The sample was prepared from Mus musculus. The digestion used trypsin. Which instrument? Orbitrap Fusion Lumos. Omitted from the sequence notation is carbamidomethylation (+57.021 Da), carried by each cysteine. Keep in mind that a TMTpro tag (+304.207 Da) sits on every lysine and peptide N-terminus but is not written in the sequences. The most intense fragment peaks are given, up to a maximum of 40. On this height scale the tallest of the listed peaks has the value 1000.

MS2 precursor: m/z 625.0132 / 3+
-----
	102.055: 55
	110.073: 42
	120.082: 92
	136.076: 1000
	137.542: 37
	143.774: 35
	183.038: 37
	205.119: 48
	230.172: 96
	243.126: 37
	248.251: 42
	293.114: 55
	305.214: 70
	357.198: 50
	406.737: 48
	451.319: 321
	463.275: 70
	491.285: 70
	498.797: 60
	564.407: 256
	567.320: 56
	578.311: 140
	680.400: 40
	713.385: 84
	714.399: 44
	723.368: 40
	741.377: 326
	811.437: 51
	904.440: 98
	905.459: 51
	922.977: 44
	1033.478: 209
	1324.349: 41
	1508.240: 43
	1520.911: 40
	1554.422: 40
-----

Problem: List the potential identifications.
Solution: ADSYYEYLLK
Match confidence: 0.99

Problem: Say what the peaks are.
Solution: 102.055 [immonium E], 136.076 [immonium Y], 293.114 [internal-YE], 305.214 [cleaved tag], 451.319 [y1+], 463.275 [a2+], 491.285 [b2+], 564.407 [y2+], 578.311 [b3+], 713.385 [a4+], 723.368 [b4-H2O+], 741.377 [b4+], 904.440 [b5+], 1033.478 [b6+]

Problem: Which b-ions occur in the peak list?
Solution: b2, b3, b4, b5 and b6.

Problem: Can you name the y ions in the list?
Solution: y1 and y2.

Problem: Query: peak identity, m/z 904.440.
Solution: Ion: b5+. m/z: 904.440. Corresponds to the first 5 residues (ADSYY), charge 1+.